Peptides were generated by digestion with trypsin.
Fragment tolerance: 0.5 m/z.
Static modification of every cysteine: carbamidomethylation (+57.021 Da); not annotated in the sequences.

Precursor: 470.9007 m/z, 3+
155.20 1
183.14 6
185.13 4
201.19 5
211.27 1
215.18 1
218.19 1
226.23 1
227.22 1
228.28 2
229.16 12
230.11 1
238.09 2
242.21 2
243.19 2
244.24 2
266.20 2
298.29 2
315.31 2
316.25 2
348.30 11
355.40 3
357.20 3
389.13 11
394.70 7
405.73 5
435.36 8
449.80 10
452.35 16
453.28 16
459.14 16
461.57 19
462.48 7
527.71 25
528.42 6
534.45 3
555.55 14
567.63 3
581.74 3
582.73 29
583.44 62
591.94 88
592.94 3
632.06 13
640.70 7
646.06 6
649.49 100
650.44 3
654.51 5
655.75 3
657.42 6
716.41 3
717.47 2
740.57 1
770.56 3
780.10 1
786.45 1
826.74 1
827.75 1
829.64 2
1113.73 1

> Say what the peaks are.
- y1, 185.13
- y2, 298.29
- y3, 435.36
- y5++, 348.30
- y6++, 405.73
- y8++, 527.71
- y9++, 591.94
- y10++, 649.49
- b2, 229.16
- b3, 357.20
- b6, 716.41
- y7-H2O++, 461.57
- y9-H2O+++, 389.13
- a2, 201.19
- y9-H2O++ or y4, 582.73

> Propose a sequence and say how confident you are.
LDQDEDLFHIR[+10.0083]
Confidence in the match: very strong

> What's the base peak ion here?
Peak m/z 649.49 -> y10++: the last 10 residues (DQDEDLFHIR), charge 2+.

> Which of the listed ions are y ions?
y1, y2, y3, y5, y6, y8, y9 and y10.

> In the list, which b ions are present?
b2, b3 and b6.